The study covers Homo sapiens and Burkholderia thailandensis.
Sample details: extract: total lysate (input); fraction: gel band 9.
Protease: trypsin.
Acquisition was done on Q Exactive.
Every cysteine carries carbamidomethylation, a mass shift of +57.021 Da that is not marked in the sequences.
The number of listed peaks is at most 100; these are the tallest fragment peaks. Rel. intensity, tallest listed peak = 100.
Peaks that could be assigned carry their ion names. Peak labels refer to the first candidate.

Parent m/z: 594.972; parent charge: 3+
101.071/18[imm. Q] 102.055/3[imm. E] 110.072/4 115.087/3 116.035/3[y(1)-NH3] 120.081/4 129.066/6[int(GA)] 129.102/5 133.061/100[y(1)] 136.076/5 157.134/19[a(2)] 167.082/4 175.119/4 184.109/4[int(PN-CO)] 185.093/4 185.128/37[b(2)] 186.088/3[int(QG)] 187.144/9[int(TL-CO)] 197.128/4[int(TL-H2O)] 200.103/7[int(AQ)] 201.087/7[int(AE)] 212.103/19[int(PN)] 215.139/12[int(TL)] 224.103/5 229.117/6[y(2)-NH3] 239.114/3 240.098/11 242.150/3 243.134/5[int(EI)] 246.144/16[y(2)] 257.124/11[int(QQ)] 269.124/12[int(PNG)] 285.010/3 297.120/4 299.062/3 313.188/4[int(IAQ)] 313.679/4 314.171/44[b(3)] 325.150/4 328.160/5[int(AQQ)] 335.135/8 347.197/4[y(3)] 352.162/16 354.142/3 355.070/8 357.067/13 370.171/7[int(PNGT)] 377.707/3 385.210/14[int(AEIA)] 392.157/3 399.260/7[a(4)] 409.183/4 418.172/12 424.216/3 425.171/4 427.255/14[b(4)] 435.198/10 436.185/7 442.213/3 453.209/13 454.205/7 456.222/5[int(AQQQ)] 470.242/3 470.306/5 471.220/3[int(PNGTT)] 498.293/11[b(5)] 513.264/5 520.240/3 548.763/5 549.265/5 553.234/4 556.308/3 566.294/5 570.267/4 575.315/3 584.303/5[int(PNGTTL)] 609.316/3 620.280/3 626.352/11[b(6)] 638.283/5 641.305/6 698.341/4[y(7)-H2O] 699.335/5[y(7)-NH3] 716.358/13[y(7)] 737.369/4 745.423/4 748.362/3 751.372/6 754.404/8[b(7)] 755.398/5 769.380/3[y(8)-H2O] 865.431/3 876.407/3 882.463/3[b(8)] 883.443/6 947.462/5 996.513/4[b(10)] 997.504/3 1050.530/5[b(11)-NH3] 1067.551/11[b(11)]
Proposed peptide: LAEIAQQQGGAPNGTTLN
Est. probability: 99%
Not ruled out: none
Modified residues: none; Calculated monoisotopic mass: 1781.8908 Da; Share of listed intensity explained: 62%; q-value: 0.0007; Protein match: Protein-export protein SecB (secB, Q2T1H2); Location: 140-157; Measured neutral mass: 1781.894 Da; Order not shown by the fragments: L1-A2, P12-T15